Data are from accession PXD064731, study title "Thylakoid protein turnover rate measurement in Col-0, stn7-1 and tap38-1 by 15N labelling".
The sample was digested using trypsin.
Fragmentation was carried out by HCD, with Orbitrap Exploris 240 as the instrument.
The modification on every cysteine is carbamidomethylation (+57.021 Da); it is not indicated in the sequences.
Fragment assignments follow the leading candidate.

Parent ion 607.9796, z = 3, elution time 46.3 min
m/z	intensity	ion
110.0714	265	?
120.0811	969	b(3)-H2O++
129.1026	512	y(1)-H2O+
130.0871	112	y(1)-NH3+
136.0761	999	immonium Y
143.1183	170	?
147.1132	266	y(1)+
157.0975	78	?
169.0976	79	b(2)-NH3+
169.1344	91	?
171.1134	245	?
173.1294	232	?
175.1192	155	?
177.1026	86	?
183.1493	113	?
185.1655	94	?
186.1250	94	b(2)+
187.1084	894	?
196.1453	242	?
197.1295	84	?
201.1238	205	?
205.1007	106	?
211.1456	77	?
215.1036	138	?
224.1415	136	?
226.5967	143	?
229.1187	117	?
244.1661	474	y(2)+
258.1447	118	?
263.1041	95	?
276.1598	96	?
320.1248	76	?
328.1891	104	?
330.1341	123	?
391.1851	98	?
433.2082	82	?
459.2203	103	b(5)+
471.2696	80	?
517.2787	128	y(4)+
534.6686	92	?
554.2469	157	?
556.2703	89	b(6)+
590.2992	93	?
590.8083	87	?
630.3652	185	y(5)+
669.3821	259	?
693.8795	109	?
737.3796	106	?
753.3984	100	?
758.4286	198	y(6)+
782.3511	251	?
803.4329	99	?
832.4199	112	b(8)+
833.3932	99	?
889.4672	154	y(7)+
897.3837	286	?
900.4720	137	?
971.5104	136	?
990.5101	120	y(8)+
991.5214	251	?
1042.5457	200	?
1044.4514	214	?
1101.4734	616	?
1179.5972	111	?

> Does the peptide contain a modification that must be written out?
None.

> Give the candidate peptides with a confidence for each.
GKADSPIYTMQICIPK (very strong)
Looks chimeric with: DVDLVVHAAGPFQQAPR [z=3] - y(1)+ 175.1192, b(2)+ 215.1036, y(4)+ 471.2696, y(8)+ 900.4720, y(9)+ 971.5104, y(10)+ 1042.5457, y(11)+ 1179.5972